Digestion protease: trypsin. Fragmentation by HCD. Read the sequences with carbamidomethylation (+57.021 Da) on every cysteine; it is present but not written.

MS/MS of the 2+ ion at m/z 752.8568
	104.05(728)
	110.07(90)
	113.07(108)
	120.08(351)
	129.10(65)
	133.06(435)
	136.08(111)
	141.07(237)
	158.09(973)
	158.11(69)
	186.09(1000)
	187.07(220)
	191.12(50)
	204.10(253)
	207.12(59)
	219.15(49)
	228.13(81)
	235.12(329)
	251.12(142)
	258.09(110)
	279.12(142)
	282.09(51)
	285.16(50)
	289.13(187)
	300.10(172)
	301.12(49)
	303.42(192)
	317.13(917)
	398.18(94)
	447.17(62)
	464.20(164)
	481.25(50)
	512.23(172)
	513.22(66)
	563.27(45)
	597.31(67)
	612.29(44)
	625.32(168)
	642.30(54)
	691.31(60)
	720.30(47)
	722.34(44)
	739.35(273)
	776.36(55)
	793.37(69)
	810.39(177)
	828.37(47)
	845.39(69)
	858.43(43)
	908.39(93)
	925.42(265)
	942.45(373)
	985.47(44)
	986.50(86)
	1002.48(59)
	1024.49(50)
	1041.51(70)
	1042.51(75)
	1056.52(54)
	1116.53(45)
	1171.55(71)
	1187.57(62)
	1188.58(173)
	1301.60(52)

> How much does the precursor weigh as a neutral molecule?
1503.699 Da [(m/z − 1.00728) × 2].

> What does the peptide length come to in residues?
13 residues in total.

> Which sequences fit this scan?
NAMFVPHYNLNAN
Reliability: confident

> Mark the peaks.
133.06 -> y(1) +N | 204.10 -> y(2) +A | 845.39 -> y(7) | 942.45 -> y(8) +P | 1041.51 -> y(9) +V | 1188.58 -> y(10) +F | 186.09 -> b(2) +NA | 317.13 -> b(3) +M | 464.20 -> b(4) +F | 563.27 -> b(5) +V | 1187.57 -> b(10) | 1301.60 -> b(11) +N | 187.07 -> y(2)-NH3 | 691.31 -> y(6)-NH3 | 828.37 -> y(7)-NH3 | 925.42 -> y(8)-NH3 | 1024.49 -> y(9)-NH3 | 1171.55 -> y(10)-NH3 | 300.10 -> b(3)-NH3 | 447.17 -> b(4)-NH3 | 642.30 -> b(6)-H2O | 158.09 -> a(2) | 289.13 -> a(3) | 207.12 -> internal PH-CO | 228.13 -> internal NL | 235.12 -> internal PH | 251.12 -> internal MF-CO | 279.12 -> internal MF | 398.18 -> internal PHY | 481.25 -> internal FVPH | 512.23 -> internal PHYN | 739.35 -> internal PHYNLN | 104.05 -> imm(M) | 110.07 -> imm(H) | 120.08 -> imm(F) | 136.08 -> imm(Y) | 1042.51 -> y(9) M+1

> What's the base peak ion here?
The peak at m/z 186.09 comes from b(2), that is, the first 2 residues (NA), charge 1+.

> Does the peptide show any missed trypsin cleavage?
No missed cleavages.

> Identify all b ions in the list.
b2, b3, b4, b5, b10 and b11.

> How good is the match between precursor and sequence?
theoretical_mz=752.8537; error=+4.1 ppm.